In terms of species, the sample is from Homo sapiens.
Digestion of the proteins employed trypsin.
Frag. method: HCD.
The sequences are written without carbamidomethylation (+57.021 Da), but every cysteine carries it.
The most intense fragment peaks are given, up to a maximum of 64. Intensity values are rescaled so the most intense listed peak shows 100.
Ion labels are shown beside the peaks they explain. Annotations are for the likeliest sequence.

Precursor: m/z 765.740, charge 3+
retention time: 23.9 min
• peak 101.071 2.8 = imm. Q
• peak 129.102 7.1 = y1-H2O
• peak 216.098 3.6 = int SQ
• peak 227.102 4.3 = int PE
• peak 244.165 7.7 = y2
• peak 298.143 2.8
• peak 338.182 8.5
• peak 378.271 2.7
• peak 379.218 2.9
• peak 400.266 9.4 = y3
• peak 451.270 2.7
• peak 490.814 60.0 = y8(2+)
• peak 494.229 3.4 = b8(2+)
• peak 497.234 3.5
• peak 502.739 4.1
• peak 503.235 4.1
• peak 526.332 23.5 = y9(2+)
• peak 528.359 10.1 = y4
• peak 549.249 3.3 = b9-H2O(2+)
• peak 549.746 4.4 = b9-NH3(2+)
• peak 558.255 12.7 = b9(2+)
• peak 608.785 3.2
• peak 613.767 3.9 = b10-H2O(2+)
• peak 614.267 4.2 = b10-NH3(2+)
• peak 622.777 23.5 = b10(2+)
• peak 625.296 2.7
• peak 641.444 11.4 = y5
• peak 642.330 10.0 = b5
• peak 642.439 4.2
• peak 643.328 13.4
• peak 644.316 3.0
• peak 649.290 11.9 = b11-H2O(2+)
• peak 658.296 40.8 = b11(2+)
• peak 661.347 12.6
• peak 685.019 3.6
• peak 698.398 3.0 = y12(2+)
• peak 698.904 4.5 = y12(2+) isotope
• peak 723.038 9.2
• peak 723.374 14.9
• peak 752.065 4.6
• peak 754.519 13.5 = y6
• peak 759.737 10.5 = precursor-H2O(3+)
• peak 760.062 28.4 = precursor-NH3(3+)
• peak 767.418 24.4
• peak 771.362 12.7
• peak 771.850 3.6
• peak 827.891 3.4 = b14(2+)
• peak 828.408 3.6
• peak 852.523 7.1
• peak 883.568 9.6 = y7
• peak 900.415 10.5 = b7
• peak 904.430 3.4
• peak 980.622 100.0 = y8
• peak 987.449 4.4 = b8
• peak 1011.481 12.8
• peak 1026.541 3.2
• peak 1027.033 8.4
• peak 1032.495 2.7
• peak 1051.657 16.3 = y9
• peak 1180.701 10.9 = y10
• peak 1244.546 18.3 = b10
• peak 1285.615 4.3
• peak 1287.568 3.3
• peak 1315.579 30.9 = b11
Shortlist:
1) RKNQDEESQEAPELLKRPK (99%)
Mods: none
Molecular formula: C96H163N31O34
Cleavages seen: 12 of 18
Protein match: ATP-binding cassette sub-family F member 1 (ABCF1, Q8NE71)
Taxon: Homo sapiens